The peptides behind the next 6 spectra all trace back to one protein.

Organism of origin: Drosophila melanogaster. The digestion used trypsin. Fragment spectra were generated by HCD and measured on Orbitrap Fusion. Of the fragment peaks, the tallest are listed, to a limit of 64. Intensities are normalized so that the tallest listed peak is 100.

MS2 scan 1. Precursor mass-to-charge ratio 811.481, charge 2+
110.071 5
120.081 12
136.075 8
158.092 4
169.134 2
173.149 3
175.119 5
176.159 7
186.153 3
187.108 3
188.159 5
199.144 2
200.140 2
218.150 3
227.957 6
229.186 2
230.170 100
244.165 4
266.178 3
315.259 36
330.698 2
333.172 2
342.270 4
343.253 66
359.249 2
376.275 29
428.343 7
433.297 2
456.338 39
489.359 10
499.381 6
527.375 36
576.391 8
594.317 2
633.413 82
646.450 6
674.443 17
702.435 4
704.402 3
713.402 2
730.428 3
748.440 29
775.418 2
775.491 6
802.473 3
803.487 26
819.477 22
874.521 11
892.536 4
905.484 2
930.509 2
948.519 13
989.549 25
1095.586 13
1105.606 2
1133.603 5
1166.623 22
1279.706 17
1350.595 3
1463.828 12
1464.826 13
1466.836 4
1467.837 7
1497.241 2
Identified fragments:
  230.17 cleaved tag
  633.41 y4
  343.25 b1
  456.34 b2
  527.38 b3
  315.26 a1
  748.44 y5
  376.28 y1
  803.49 b5
  989.55 b7
  819.48 y6
  1166.62 y9
  1279.71 y10
  674.44 b4
  948.52 y7
  1095.59 y8
  120.08 immonium F
  874.52 b6
  489.36 y2
  576.39 y3
  428.34 a2
  775.49 a5
  499.38 a3
  646.45 a4
  1133.60 b9
  802.47 precursor-H2O 2+
  730.43 y5-H2O
  359.25 y1-NH3
  930.51 y7-H2O
  1105.61 a9
Rank 1: [+229.1629]-IIAFEAN[+0.9840]GSLK[+229.1629] (confidence 99%)

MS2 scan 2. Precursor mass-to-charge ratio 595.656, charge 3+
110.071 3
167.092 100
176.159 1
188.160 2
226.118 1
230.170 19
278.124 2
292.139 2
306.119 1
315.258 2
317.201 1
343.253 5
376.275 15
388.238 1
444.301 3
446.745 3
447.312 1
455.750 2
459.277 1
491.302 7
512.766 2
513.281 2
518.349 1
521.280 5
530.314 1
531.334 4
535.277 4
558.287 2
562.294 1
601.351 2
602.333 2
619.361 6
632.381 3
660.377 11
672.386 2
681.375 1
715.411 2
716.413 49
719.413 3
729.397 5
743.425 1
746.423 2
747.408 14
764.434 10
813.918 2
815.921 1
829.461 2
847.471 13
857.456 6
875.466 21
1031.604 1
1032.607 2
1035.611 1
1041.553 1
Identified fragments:
  716.41 y4
  875.47 b6
  230.17 cleaved tag
  376.28 y1
  747.41 b5
  847.47 a6
  660.38 b4
  491.30 y2
  619.36 y3
  857.46 b6-H2O
  343.25 b1
  729.40 b5-H2O
  535.28 b7 2+
  531.33 b3
  446.75 y5-H2O 2+
  444.30 b2
  719.41 a5
  632.38 a4
  110.07 immonium H
  602.33 y3-NH3
  292.14 int. H[+57.0215]P
  601.35 y3-H2O
  315.26 a1
  455.75 y5 2+
  226.12 int. PQ
Rank 1: [+229.1629]-LTSESQH[+57.0215]PQDK[+229.1629] (confidence 90%)

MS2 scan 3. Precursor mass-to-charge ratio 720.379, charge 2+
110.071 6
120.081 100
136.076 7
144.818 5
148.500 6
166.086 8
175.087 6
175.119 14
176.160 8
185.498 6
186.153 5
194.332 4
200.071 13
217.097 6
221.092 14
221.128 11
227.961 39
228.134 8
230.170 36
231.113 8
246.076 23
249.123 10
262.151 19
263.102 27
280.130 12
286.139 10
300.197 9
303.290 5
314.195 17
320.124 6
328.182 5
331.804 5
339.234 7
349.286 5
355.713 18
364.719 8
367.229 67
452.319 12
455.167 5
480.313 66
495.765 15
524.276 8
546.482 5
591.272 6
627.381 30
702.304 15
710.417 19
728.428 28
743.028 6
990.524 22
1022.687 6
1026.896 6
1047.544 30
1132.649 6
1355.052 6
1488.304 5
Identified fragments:
  120.08 immonium F
  367.23 b1
  480.31 b2
  230.17 cleaved tag
  627.38 b3
  1047.54 b7
  728.43 b4
  263.10 y2-NH3
  990.52 b6
  710.42 b4-H2O
  495.77 b6 2+
  452.32 a2
  280.13 y2
  221.13 int. FT-CO
  249.12 int. FT
  286.14 int. DGL
  524.28 b7 2+
  166.09 y1
  231.11 int. FT-H2O
  228.13 int. LN
  339.23 a1
  320.12 int. FDG
  110.07 immonium H
Rank 1: [+229.1629]-HIFTFDGLNF (confidence 99%)

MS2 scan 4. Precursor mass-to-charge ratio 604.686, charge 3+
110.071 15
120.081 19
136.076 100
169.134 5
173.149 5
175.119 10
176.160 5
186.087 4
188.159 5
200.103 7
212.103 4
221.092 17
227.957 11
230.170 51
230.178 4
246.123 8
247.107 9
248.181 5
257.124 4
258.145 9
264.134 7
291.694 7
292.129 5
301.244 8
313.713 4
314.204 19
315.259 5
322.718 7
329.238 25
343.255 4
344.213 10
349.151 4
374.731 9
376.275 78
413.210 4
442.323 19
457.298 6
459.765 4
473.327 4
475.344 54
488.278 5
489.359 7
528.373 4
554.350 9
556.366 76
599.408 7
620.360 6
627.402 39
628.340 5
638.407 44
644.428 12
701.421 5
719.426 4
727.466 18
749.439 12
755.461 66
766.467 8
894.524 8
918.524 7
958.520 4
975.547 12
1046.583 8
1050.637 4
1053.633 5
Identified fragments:
  136.08 immonium Y
  376.28 y1
  556.37 b3
  755.46 b5
  475.34 y2
  230.17 cleaved tag
  638.41 y3
  627.40 b4
  329.24 b1
  442.32 b2
  727.47 a5
  221.09 int. YG
  975.55 b7
  749.44 y4-NH3
  301.24 a1
  1046.58 b8
  894.52 y6
  766.47 y4
  918.52 b6
  200.10 int. AQ
  599.41 a4
  264.13 int. QY-CO
  292.13 int. QY
  257.12 int. GAQ
  528.37 a3
  349.15 int. QYG
  186.09 int. NA
  958.52 b7-NH3
Rank 1: [+229.1629]-VLNAQYGAQYVK[+229.1629] (confidence 99%)

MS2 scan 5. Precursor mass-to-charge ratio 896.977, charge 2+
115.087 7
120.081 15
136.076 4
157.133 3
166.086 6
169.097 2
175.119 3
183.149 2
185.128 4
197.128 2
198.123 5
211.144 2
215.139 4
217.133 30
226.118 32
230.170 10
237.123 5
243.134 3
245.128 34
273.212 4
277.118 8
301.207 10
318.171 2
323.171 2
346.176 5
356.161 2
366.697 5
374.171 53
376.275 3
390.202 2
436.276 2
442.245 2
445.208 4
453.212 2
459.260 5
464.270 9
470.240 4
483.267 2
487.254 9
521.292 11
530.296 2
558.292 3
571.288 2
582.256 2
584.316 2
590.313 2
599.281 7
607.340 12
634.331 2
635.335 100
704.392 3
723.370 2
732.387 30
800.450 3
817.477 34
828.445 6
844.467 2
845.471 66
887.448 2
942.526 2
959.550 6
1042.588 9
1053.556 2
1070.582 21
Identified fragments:
  635.34 b4
  845.47 b6
  374.17 int. PFE
  245.13 int. PF
  817.48 a6
  226.12 int. PQ
  732.39 b5
  217.13 int. PF-CO
  1070.58 b8
  120.08 immonium F
  607.34 a4
  521.29 b3
  301.21 b1
  230.17 cleaved tag
  1042.59 a8
  487.25 int. PFEI
  464.27 b2
  277.12 int. FE
  599.28 int. PQPFE
  828.45 b6-NH3
  166.09 y1
  198.12 int. PQ-CO
  237.12 y2
  215.14 int. EI-CO
  136.08 immonium Y
  470.24 int. PQPF
  273.21 a1
  185.13 int. IA
  157.13 int. IA-CO
  243.13 int. EI
  704.39 a5
  558.29 int. PFEIA
  436.28 a2
  390.20 int. FEI
  183.15 int. PL-CO
  723.37 y6
  1053.56 b8-NH3
  356.16 int. PFE-H2O
  942.53 b7
  323.17 int. PQP
  211.14 int. PL
Rank 1: [+229.1629]-AYGNPLPQPFEIAF (confidence 99%)

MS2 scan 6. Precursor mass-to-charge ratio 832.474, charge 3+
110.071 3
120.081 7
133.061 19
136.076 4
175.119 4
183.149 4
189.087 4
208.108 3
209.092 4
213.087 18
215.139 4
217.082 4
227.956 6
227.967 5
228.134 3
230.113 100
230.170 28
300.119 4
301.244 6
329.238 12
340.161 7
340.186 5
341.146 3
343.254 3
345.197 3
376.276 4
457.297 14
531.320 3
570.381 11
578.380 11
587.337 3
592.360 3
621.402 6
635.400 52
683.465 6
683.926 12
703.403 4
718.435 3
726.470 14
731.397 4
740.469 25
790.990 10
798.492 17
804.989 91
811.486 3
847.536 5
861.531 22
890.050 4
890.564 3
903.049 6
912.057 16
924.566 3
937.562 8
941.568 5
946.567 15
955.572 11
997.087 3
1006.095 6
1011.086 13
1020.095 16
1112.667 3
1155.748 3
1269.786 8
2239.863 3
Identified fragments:
  230.11 y2
  804.99 b10 2+
  635.40 b7 2+
  230.17 cleaved tag
  740.47 b9 2+
  861.53 b11 2+
  133.06 y1
  213.09 y2-NH3
  798.49 b5
  912.06 b12 2+
  1020.10 b14 2+
  946.57 b13-H2O 2+
  457.30 b2
  1011.09 b14-H2O 2+
  329.24 b1
  683.93 b8 2+
  578.38 b6 2+
  570.38 b3
  955.57 b13 2+
  1269.79 b7
  340.16 y3-H2O
  903.05 b12-H2O 2+
  683.47 b4
  301.24 a1
  340.19 int. PIE
  215.14 int. IT
  189.09 int. TS
  217.08 int. SE
  341.15 y3-NH3
  587.34 int. DK[+229.1629]N
  228.13 int. VQ
  1155.75 b6
Rank 1: [+229.1629]-VQILDK[+229.1629]NPIEITSEVQPN (confidence 99%)

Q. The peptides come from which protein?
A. Apolipophorins (apolpp, Q9V496).